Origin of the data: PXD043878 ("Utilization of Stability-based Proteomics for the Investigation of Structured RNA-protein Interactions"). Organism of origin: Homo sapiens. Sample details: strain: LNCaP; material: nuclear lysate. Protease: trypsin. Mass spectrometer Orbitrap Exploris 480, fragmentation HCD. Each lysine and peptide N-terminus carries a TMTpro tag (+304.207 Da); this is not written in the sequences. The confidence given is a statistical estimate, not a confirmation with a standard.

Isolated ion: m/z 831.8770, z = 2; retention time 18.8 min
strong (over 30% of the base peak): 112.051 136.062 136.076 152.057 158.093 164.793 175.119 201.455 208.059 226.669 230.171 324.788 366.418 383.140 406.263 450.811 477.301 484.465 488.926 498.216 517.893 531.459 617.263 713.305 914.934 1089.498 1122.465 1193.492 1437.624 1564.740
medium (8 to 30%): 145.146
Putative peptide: TAPGM(ox)GDQSGCYR
Confidence: 90%
Modified residues: oxidation on M5
Elemental formula: C61[13C]7H108N18[15N]2O24S2
Share of listed intensity explained: 36%
Neutral mass: 1661.739 Da
Identified fragments: y1 175.12, y4 498.22, y6 713.31, b1 406.26, b2 477.30, y1-NH3 158.09, y11-CH4SO 1122.47, immonium Y 136.08